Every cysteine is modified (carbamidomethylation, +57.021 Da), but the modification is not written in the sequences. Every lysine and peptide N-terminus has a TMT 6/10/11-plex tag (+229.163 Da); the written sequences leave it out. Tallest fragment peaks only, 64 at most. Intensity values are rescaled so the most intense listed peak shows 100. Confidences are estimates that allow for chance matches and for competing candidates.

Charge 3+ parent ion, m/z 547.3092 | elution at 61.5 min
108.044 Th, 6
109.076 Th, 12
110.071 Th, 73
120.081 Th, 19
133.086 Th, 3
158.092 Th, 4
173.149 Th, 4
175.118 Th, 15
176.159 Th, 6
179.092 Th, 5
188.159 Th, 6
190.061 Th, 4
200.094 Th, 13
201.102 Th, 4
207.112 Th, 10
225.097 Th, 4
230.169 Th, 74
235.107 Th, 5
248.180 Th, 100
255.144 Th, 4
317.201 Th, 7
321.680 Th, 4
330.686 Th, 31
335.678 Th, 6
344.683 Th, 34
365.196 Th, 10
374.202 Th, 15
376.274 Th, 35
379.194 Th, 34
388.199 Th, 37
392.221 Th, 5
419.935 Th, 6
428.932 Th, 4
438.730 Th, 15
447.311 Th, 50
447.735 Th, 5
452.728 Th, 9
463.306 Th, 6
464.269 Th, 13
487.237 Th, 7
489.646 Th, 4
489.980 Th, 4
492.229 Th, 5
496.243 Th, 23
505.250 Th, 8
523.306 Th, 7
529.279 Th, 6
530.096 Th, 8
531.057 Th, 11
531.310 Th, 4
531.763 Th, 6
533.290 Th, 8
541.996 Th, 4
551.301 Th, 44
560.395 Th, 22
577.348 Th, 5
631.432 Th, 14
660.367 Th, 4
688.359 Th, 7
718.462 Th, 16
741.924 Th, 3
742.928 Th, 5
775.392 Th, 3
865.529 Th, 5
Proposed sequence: SFSHSFSALAK - confident
Modifications: only the fixed ones
Monoisotopic mass: 1638.9135 Da
Explained intensity: 62%
Protein: Nuclear cap-binding protein subunit 1 (Ncbp1, Q3UYV9)
Residues the ladder does not order: none
Explained peaks: y1 376.274 | y2 447.311 | y3 560.395 | y4 631.432 | y5 718.462 | y6 865.529 | b1 317.201 | b2 464.269 | b3 551.301 | b4 688.359 | b4++ 344.683 | b5 775.392 | b5++ 388.199 | b7++ 505.250 | b3-H2O 533.290 | b4-H2O++ 335.678 | b5-H2O++ 379.194 | b6-H2O++ 452.728 | b7-H2O++ 496.243 | b8-H2O++ 531.763 | a3 523.306 | a4 660.367 | int(FS-CO) 207.112 | int(SH) 225.097 | int(FS) 235.107 | Imm-H 110.071 | Imm-F 120.081 | whole tag 230.169

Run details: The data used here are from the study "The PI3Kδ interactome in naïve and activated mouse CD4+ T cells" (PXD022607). Taxon: Mus musculus. Conditions of this sample: material: CD4+ T cell blasts; extract: streptavidin affinity purification; mixed: p110δ-AviTag vs control pull-down, unstimulated vs TCR-stimulated. Proteins were subjected to digestion with trypsin. How were the spectra acquired? On Q Exactive Plus, using HCD.